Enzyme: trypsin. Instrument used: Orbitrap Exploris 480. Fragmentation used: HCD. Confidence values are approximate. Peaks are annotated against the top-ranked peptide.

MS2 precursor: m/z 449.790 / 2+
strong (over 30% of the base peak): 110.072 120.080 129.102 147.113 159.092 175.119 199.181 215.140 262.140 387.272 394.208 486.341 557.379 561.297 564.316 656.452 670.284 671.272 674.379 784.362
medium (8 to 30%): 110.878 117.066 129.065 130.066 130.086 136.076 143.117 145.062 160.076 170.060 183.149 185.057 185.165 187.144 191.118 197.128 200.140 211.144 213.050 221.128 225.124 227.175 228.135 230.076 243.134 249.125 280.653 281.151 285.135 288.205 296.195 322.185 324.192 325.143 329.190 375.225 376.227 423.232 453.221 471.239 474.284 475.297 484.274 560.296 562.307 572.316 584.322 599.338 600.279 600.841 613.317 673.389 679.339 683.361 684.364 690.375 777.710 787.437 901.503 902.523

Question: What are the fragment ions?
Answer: 557.38 is y5, 175.12 is y1, 215.14 is a2, 656.45 is y6, 486.34 is y4, 387.27 is y3, 324.19 is b3-18, 243.13 is b2, 225.12 is b2-18

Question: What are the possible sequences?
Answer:
* ELVAVLVR (0.98)

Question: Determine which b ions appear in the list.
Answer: b2.